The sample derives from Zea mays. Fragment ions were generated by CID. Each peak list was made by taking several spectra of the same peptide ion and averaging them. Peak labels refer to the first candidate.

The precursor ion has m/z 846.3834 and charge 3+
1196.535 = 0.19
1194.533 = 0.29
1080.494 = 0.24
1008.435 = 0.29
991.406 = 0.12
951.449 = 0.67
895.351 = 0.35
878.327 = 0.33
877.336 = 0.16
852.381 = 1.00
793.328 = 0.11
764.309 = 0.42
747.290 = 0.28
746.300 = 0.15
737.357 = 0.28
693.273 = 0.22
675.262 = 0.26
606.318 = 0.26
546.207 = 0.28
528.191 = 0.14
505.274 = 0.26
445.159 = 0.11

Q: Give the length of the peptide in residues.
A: Length: 22 residues.

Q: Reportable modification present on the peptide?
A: Negative.

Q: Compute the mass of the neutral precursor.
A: Subtract 1.00728 from the m/z and multiply the result by 3: 2536.128 Da.

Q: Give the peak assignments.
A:
  505.274 y4
  606.318 y5 +T
  737.357 y6 +M
  852.381 y7 +D
  951.449 y8 +V
  1080.494 y9 +E
  1194.533 y10 +N
  445.159 b4
  546.207 b5 +T
  693.273 b6 +F
  764.309 b7 +A
  895.351 b8 +M
  1008.435 b9 +L
  528.191 b5-H2O
  675.262 b6-H2O
  746.300 b7-H2O
  747.290 b7-NH3
  877.336 b8-H2O
  878.327 b8-NH3
  991.406 b9-NH3

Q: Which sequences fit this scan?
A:
1. DSQNTFAMLSTFNEVDMTNLMK, probability 0.99